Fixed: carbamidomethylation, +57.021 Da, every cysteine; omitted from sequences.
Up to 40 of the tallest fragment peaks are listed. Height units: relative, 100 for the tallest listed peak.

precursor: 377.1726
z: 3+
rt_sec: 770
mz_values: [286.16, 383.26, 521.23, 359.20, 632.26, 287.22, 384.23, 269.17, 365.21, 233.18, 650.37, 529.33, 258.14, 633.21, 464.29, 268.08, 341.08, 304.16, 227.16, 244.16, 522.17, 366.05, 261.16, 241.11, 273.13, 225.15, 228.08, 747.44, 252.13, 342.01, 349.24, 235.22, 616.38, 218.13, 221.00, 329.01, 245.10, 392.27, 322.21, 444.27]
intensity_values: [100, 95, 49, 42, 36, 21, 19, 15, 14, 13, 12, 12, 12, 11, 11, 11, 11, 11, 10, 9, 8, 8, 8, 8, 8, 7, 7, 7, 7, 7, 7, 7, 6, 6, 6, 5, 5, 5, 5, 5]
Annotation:
- 304.16: y2 +ER
- 464.29: y3 +C
- 521.23: y4 +G
- 261.16: y4 2+
- 650.37: y5 +E
- 747.44: y6 +P
- 286.16: b2 +RE
- 383.26: b3 +P
- 252.13: y4-H2O 2+
- 268.08: b2-H2O
- 269.17: b2-NH3
- 258.14: a2
- 365.21: b3-H2O or y6-H2O 2+
- 384.23: b3 iso1
- 522.17: y4 iso1
Potential peptides: {"REPPEGCER": 0.99}
Modifications: only the fixed ones
Calculated mass: 1128.4982 Da
Precursor mass error: -2.0 ppm
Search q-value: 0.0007
Residues the ladder does not order: R1-E2, E8-R9

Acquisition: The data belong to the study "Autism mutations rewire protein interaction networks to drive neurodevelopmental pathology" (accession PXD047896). Sample organism: Homo sapiens. Strep-tag affinity purification on MagStrep beads (KingFisher), on-bead reduction, alkylation and trypsin digestion, C18 desalting; NPC lysates processed by SP3 with Lys-C/trypsin; label-free LC-MS/MS on Orbitrap Fusion Lumos. Sample details: method: Orbitrap Fusion Lumos, label-free. Digestion was done with trypsin. Which fragmentation method? HCD. The fragment scans are low resolution (about ±0.5 m/z).